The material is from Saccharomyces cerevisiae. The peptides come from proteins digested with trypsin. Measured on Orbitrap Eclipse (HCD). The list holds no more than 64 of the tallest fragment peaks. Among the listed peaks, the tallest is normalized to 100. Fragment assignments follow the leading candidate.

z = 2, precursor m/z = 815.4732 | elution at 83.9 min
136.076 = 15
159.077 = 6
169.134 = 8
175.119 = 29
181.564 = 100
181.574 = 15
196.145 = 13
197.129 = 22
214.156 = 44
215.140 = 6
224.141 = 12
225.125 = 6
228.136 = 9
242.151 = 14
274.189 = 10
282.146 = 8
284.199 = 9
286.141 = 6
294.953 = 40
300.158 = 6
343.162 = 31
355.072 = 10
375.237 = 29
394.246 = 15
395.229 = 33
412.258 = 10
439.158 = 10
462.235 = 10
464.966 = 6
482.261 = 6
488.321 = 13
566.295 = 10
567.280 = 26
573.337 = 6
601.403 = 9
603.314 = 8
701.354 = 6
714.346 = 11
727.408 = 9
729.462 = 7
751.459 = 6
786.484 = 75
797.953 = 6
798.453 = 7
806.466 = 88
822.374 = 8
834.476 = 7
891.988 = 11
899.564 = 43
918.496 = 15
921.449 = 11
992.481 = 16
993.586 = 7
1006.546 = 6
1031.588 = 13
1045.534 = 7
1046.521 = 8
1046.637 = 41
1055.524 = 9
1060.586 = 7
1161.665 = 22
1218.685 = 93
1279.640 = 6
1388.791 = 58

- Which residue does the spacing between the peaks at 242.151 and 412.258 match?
  Here the gap is 170.107, a match for lysine (K) with acetylation with its residue mass of 170.106.

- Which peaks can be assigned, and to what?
  y(1) 175.119 | y(2) 274.189 | y(3) 375.237 | y(4) 488.321 | y(5) 601.403 | y(6) 729.462 | y(7) 786.484 | y(8) 899.564 | y(9) 1046.637 | y(10) 1161.665 | y(11) 1218.685 | y(12) 1388.791 | b(2) 242.151 | b(3) 412.258 | b(2)-H2O 224.141 | b(2)-NH3 225.125 | b(3)-H2O 394.246 | b(3)-NH3 395.229 | b(5)-H2O 566.295 | b(5)-NH3 567.280 | b(6)-NH3 714.346 | a(2) 214.156 | precursor-H2O^2 806.466 | internal IT-H2O 197.129 | internal IT 215.140 | internal K[+42.0106]G 228.136 | internal IK[+42.0106] 284.199 | internal K[+42.0106]GD 343.162

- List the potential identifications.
  QIK[+42.0106]GDFLGQLITVR [99%]

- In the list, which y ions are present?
  y1, y2, y3, y4, y5, y6, y7, y8, y9, y10, y11 and y12.